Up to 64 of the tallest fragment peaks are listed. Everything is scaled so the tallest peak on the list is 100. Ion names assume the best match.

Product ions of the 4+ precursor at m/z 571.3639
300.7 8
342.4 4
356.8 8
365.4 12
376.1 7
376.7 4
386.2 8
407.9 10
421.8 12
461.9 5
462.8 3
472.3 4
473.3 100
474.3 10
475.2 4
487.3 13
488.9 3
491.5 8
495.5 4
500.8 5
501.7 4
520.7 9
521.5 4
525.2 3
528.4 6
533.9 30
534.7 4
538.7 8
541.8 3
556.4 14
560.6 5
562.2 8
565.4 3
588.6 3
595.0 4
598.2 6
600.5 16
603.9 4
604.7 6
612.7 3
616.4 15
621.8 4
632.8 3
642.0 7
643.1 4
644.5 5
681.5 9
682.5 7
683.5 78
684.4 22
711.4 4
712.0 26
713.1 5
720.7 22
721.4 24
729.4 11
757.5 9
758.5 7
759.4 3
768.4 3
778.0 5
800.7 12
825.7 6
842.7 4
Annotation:
* 473.3 = y2+
* 683.5 = y4+
* 721.4 = y9++
* 600.5 = b3+
* 729.4 = b4+
* 365.4 = b4++
* 421.8 = b5++
* 800.7 = b10++
* 533.9 = b10+++
* 712.0 = y9-H2O++
* 556.4 = b8-H2O++
* 474.3 = y2+ isotope
* 684.4 = y4+ isotope
Best match: IEK(tmt)ELGTEIK(tmt)PIPK(tmt)
Confidence: very high
Other contenders: none
Modifications: a TMT 6/10/11-plex tag on K3, a TMT 6/10/11-plex tag on K10 and a TMT 6/10/11-plex tag on K14
Molecular formula: C97[13C]12H187N20[15N]3O28
Calculated monoisotopic mass: 2281.4230 Da
Precursor error: +1.5 ppm
Share of listed intensity explained: 55%
Source protein: ATP-dependent RNA helicase me31b (me31B, P23128)
Residues: 410-423
Species: Drosophila melanogaster
Observed mass: 2281.426 Da
Order not shown by the fragments: I1-K3, G6-K10, P11-I12, P13-K14

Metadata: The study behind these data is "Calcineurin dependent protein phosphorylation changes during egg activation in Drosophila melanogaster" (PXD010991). Biological source: Drosophila melanogaster. Sample details: material: mature oocytes and activated unfertilized eggs (mixed in TMT set); extract: global proteome (high-pH reversed-phase fractions combined); mixed conditions: control and calcineurin-perturbed germline, oocyte and activated egg. Digestion enzyme: trypsin. Acquisition was done on Orbitrap Fusion. Fragment masses are of low resolution, good to about 0.5 m/z.